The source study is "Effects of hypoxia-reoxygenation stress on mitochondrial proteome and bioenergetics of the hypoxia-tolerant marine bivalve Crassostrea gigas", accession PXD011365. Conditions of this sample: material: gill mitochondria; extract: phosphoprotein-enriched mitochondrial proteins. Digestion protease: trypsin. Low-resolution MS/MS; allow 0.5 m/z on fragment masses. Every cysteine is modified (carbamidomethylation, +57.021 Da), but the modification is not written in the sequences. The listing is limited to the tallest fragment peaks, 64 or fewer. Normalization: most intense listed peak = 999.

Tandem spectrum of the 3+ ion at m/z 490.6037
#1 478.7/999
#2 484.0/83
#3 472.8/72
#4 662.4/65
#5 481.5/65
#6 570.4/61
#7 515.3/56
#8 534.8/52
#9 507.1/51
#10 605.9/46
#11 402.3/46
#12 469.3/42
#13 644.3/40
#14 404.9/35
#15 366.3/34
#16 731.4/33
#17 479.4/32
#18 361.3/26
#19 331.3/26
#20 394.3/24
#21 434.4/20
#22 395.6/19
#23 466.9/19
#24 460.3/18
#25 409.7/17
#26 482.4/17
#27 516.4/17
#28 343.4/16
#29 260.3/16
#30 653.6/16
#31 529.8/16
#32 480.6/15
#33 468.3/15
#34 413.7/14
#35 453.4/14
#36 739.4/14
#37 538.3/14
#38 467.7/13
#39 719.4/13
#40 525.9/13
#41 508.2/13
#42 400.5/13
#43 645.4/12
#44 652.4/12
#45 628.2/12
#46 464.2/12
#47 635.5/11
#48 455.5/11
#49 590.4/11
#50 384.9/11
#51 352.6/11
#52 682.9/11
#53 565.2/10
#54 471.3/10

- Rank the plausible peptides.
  {"NHLISSSSELAALK": "99%"}

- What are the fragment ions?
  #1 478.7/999 b9++
#2 484.0/83 none
#3 472.8/72 none
#4 662.4/65 b13++
#5 481.5/65 none
#6 570.4/61 b11++
#7 515.3/56 y5
#8 534.8/52 b10++
#9 507.1/51 none
#10 605.9/46 b12++
#11 402.3/46 y4
#12 469.3/42 none
#13 644.3/40 y6
#14 404.9/35 none
#15 366.3/34 y7++
#16 731.4/33 y7
#17 479.4/32 none
#18 361.3/26 none
#19 331.3/26 y3
#20 394.3/24 none
#21 434.4/20 none
#22 395.6/19 none
#23 466.9/19 none
#24 460.3/18 none
#25 409.7/17 none
#26 482.4/17 none
#27 516.4/17 y5 iso1
#28 343.4/16 none
#29 260.3/16 none
#30 653.6/16 none
#31 529.8/16 none
#32 480.6/15 none
#33 468.3/15 none
#34 413.7/14 none
#35 453.4/14 none
#36 739.4/14 none
#37 538.3/14 none
#38 467.7/13 none
#39 719.4/13 none
#40 525.9/13 none
#41 508.2/13 none
#42 400.5/13 none
#43 645.4/12 y6 iso1
#44 652.4/12 none
#45 628.2/12 none
#46 464.2/12 none
#47 635.5/11 none
#48 455.5/11 none
#49 590.4/11 none
#50 384.9/11 none
#51 352.6/11 none
#52 682.9/11 none
#53 565.2/10 none
#54 471.3/10 none

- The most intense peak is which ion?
  Ion: b9++. m/z: 478.7. Corresponds to the first 9 residues (NHLISSSSE), charge 2+.

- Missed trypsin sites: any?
  Missed cleavages: none.

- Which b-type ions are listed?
  b9, b10, b11, b12 and b13.

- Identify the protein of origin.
  UDP-glucose:glycoprotein glucosyltransferase 1 (A0A8W8IXA6), residues 296 to 309 (not unique: other genes encoding it, 1).